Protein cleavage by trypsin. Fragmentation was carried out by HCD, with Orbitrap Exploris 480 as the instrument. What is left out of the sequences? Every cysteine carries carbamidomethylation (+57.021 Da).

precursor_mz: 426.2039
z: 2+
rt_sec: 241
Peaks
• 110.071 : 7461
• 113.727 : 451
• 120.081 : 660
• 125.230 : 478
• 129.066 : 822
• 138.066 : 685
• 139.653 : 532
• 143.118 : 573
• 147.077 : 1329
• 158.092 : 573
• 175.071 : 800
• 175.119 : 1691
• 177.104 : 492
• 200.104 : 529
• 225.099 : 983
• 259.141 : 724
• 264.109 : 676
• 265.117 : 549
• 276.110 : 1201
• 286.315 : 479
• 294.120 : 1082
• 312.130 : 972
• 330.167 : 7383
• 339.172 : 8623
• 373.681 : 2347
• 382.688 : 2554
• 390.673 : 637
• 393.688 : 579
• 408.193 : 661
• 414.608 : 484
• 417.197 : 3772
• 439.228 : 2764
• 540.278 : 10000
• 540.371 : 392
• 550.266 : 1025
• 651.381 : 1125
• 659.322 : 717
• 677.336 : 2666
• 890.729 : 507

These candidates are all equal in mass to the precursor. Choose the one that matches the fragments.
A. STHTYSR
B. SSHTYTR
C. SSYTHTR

SSHTYTR (B). b and y ions that find a matching peak: 2 for A, 8 for B and 5 for C.

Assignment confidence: almost certain, 99%
Annotation:
- y1, 175.119
- y3, 439.228
- y4, 540.278
- y5, 677.336
- y5 2+, 339.172
- y6 2+, 382.688
- b2, 175.071
- b3, 312.130
- y1-NH3, 158.092
- y2-NH3, 259.141
- y5-H2O, 659.322
- y5-H2O 2+, 330.167
- y6-H2O 2+, 373.681
- b3-H2O, 294.120
- a2, 147.077
- precursor-H2O 2+, 417.197
- int. SH, 225.099
- int. TY, 265.117
- immonium H, 110.071